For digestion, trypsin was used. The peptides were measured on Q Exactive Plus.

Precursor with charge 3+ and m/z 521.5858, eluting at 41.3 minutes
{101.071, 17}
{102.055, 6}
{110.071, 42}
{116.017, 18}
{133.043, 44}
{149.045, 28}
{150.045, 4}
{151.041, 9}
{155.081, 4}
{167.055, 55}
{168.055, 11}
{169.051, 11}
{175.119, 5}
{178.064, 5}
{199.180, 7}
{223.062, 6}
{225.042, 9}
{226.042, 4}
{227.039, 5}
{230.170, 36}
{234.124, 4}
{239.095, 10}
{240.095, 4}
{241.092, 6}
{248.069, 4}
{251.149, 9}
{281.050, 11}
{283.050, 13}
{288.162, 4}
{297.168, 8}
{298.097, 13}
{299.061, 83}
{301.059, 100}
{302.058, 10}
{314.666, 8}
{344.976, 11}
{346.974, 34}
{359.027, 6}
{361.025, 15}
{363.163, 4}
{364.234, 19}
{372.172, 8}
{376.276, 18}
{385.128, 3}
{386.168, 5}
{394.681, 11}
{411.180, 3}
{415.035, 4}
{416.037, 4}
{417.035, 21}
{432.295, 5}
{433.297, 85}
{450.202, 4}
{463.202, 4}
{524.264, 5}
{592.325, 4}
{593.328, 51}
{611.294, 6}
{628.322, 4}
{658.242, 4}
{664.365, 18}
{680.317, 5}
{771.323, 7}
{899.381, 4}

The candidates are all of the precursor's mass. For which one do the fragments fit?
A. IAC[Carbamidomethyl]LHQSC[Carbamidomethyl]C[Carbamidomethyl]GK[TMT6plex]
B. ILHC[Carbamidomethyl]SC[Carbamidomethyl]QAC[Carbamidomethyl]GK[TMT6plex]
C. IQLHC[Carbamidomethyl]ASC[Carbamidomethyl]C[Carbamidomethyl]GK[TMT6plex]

Candidate B: ILHC[Carbamidomethyl]SC[Carbamidomethyl]QAC[Carbamidomethyl]GK[TMT6plex]. The matched b and y ions number 4 for A, 12 for B and 4 for C.

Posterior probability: 99%
Peak identities: 376.276: y1, 433.297: y2, 593.328: y3, 297.168: y3^2+, 664.365: y4, 364.234: b3, 524.264: b4, 611.294: b5, 771.323: b6, 386.168: b6^2+, 899.381: b7, 450.202: b7^2+, 199.180: a2, 385.128: int(HC[Carbamidomethyl]S), 411.180: int(LHC[Carbamidomethyl]), 101.071: imm. Q, 110.071: imm. H, 133.043: imm. C(cam), 230.170: intact tag